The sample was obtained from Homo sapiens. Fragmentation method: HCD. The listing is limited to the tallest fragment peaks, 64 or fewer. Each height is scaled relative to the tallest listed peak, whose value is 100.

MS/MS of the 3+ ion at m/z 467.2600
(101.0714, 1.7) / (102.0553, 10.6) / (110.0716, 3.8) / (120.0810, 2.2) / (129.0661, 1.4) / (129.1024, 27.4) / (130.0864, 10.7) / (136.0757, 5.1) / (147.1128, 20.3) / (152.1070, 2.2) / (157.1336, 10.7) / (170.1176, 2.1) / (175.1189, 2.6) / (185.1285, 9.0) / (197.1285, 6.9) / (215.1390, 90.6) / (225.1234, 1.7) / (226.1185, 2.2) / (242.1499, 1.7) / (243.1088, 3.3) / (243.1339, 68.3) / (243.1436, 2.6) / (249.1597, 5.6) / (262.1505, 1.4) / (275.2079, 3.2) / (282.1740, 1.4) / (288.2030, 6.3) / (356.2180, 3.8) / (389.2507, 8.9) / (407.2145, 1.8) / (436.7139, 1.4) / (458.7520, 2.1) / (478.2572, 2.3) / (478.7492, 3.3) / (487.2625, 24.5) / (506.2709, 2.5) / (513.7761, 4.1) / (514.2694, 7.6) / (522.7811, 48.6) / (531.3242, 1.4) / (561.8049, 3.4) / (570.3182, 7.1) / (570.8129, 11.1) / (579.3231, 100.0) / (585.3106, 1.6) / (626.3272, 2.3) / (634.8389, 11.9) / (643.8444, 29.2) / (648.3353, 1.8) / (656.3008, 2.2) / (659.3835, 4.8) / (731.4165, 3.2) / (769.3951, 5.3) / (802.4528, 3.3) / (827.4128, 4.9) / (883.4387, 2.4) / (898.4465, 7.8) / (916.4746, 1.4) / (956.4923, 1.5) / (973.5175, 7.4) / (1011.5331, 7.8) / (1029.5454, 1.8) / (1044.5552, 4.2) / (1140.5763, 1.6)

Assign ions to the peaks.
m/z 147.11: y1 +K
m/z 275.21: y2 +K
m/z 389.25: y3 +N
m/z 731.42: y6 +ARD
m/z 802.45: y7 +A
m/z 458.75: y8 2+ +N
m/z 973.52: y9 +G
m/z 487.26: y9 2+
m/z 1044.56: y10 +A
m/z 522.78: y10 2+
m/z 579.32: y11 2+ +L
m/z 643.84: y12 2+ +E
m/z 243.13: b2 +LE
m/z 356.22: b3 +L
m/z 129.10: y1-H2O
m/z 130.09: y1-NH3
m/z 956.49: y9-NH3
m/z 478.26: y9-H2O 2+
m/z 478.75: y9-NH3 2+
m/z 513.78: y10-H2O 2+
m/z 514.27: y10-NH3 2+
m/z 570.32: y11-H2O 2+
m/z 570.81: y11-NH3 2+
m/z 634.84: y12-H2O 2+
m/z 225.12: b2-H2O
m/z 215.14: a2
m/z 101.07: internal AG-CO
m/z 129.07: internal AG
m/z 157.13: internal LA-CO
m/z 185.13: internal LA
m/z 242.15: internal LAG
m/z 243.11: internal AGN
m/z 243.14: internal NK
m/z 102.06: E immonium

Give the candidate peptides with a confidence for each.
#1 LELAGNAARDNKK (99%)